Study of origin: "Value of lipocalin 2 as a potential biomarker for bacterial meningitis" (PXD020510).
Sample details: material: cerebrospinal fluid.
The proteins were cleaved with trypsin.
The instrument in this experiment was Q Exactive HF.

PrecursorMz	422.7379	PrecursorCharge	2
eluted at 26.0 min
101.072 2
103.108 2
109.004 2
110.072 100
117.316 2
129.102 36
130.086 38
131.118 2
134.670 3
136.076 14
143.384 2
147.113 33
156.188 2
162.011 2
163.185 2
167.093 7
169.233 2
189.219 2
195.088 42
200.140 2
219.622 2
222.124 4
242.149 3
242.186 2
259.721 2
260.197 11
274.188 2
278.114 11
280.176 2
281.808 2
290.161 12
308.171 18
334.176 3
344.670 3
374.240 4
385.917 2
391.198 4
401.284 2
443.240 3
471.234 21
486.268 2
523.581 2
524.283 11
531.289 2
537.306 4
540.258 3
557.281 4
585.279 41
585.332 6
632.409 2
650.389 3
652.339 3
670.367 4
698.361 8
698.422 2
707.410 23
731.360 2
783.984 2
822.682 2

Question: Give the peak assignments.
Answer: imm. H = 110.072, b2 = 195.088, b5 = 585.279, y1-17 = 130.086, y1-18 = 129.102, y1 = 147.113, y6 = 707.410, b4 = 471.234, b3 = 308.171, imm. Y = 136.076, b3-18 = 290.161, int YN = 278.114, y2 = 260.197, b6 = 698.361, a2 = 167.093, a6 = 670.367, int LYN = 391.198, y3 = 374.240, a5 = 557.281, y4 = 537.306, int GLY = 334.176, a4 = 443.240, y5 = 650.389, y2-18 = 242.186, a3 = 280.176

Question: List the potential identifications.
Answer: HGLYNLK, firm